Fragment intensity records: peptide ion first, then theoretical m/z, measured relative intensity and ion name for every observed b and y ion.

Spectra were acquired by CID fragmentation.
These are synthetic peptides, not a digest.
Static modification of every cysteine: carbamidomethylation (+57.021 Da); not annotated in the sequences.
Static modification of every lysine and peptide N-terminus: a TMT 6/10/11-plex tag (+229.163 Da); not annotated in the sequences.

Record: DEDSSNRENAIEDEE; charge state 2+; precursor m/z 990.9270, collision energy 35
345.197 7 b1
474.240 4 b2
517.241 9 b7^2
581.762 2 b8^2
589.267 29 b3
609.765 5 y10^2
634.257 1 y5
638.784 4 b9^2
674.302 10 b10^2
676.299 3 b4
696.797 1 y12^2
705.294 1 y6
730.844 37 b11^2
754.311 2 y13^2
763.331 3 b5
795.366 23 b12^2
818.832 6 y14^2
819.337 2 y7
852.879 100 b13^2
877.374 2 b6
917.400 27 b14^2
948.379 2 y8
1033.475 2 b7
1104.480 1 y9
1162.517 2 b8
1218.523 2 y10
1276.560 1 b9
1305.555 2 y11
1347.597 2 b10
1392.587 21 y12
1460.682 3 b11
1507.614 3 y13
1636.657 4 y14

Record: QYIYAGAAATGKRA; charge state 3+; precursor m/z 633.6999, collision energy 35
246.156 2 y2
302.211 3 y3^2
330.721 13 y4^2
358.229 26 b1
381.245 4 y5^2
416.764 5 y6^2
452.282 11 y7^2
487.801 8 y8^2
516.312 19 y9^2
521.292 41 b2
551.830 16 y10^2
603.414 44 y3
660.435 5 y4
689.904 40 y12^2
761.483 14 y5
771.435 100 y13^2
797.440 23 b4
827.472 21 b12^2
832.520 12 y6
868.477 11 b5
903.557 8 y7
905.522 2 b13^2
925.498 19 b6
974.594 5 y8
996.535 8 b7
1031.616 9 y9
1067.572 7 b8
1102.653 5 y10
1138.609 2 b9
1239.657 1 b10
1265.716 6 y11
1541.864 1 y13

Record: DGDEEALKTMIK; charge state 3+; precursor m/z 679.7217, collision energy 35
345.197 26 b1
376.276 51 y1
402.219 3 b2
489.360 36 y2
517.246 100 b3
539.857 36 y5^2
596.399 33 y6^2
620.400 28 y3
631.917 85 y7^2
646.288 26 b4
658.859 67 b8^2
709.382 36 b9^2
721.448 51 y4
760.960 8 y9^2
775.331 64 b5
818.473 10 y10^2
831.445 41 b11^2
846.368 21 b6
959.452 15 b7
1078.706 5 y5

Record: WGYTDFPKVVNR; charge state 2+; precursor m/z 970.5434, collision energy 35
388.230 4 y3
416.250 10 b1
471.308 13 y6^2
473.271 5 b2
487.299 4 y4
544.843 12 y7^2
602.356 1 y8^2
636.334 9 b3
652.880 1 y9^2
727.398 7 b8^2
734.411 2 y10^2
737.382 5 b4
762.922 4 y11^2
776.932 6 b9^2
826.466 5 b10^2
844.557 3 y5
852.409 100 b5
883.488 23 b11^2
941.609 29 y6
999.477 7 b6
1088.678 94 y7
1096.530 1 b7
1203.705 5 y8
1304.752 7 y9
1453.788 3 b8
1467.816 6 y10
1524.837 11 y11
1552.856 2 b9
1765.968 9 b11

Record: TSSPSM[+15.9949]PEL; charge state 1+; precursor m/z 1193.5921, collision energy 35
358.197 2 y3
418.250 7 b2
505.282 38 b3
602.335 1 b4
689.317 51 y6
776.349 7 y7
836.402 100 b6
863.382 7 y8
933.455 1 b7
1062.497 51 b8

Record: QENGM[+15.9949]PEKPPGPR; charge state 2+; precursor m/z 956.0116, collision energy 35
523.299 67 y5
880.557 100 y6
1106.652 67 y8
1388.724 33 b8

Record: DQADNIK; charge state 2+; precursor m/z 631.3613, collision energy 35
345.197 35 b1
359.718 2 y4^2
376.276 35 y1
459.266 2 y6^2
473.256 16 b2
489.360 11 y2
544.293 15 b3
603.403 100 y3
659.320 97 b4
718.430 17 y4
773.363 18 b5
789.467 15 y5
886.447 18 b6
917.525 28 y6